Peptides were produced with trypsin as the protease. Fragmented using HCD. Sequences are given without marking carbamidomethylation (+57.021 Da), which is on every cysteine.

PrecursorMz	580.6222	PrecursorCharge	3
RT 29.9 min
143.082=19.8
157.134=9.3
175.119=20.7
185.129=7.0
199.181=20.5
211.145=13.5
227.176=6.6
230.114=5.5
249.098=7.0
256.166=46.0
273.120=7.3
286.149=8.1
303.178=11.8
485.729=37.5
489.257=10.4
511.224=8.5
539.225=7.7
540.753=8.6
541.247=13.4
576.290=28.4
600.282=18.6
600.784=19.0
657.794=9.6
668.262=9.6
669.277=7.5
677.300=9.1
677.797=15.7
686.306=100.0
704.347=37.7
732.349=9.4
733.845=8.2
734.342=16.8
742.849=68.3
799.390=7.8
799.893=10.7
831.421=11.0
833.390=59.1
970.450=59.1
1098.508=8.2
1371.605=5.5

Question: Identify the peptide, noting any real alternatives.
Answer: AAILGDTQHEQSWQR [firm]

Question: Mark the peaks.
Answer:
  686.306 y11++
  742.849 y12++
  833.390 y6+
  970.450 y7+
  256.166 b3+
  704.347 y5+
  485.729 y7++
  576.290 y4+
  175.119 y1+
  199.181 int. IL-CO
  143.082 b2+
  600.784 y9++ iso1
  600.282 y9++
  734.342 y12-NH3++
  677.797 y11-NH3++
  541.247 y8-NH3++
  303.178 y2+
  799.893 y13++ iso1
  489.257 y3+
  657.794 y10++
  157.134 int. AI-CO
  677.300 y11-H2O++
  540.753 y8-H2O++
  733.845 y12-H2O++
  1098.508 y8+
  286.149 y2-NH3+
  799.390 y13++
  185.129 int. AI
  227.176 int. IL
  1371.605 y11+
  230.114 int. TQ